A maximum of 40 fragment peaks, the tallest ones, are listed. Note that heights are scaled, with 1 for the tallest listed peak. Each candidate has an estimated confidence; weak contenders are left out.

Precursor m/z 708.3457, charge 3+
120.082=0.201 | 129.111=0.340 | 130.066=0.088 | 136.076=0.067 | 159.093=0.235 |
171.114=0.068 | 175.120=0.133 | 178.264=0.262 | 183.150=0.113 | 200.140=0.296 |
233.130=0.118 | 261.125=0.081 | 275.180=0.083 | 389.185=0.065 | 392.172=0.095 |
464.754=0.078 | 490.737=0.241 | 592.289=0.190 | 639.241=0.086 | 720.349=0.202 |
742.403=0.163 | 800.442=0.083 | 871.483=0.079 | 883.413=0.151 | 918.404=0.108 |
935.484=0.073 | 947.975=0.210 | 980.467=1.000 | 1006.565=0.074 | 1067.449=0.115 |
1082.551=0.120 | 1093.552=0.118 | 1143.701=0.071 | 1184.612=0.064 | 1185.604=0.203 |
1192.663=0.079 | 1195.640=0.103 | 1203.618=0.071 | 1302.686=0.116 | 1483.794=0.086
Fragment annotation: 175.12 (y1) | 392.17 (y3) | 592.29 (y5) | 720.35 (y6) | 883.41 (y7) | 980.47 (y8) | 490.74 (y8 2+) | 1093.55 (y9) | 389.19 (internal-PYQ) | 136.08 (imm. Y) | 159.09 (imm. W)
Call: GMNNLVNTWLPYQSLGC[Carbamidomethyl]R [90%]
Modifications: carbamidomethylation on C17; Molecular formula: C92H143N27O27S2; Precursor mass error: +3.0 ppm; Intensity explained: 41%; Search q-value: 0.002; Protein match: Beta-1,2-glucan production associated transmembrane protein (ndvB, Q2K345); Species: Rhizobium etli

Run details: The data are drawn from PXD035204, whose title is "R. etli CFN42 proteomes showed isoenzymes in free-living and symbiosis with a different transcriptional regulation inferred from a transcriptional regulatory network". The material is from Rhizobium etli CFN 42. Recorded for this sample: strain: CFN42; material: bacteroids from root nodules; setting: symbiosis with Phaseolus vulgaris; time: 18 days post-inoculation. Digestion enzyme: trypsin. Fragment spectra were generated by HCD and measured on LTQ.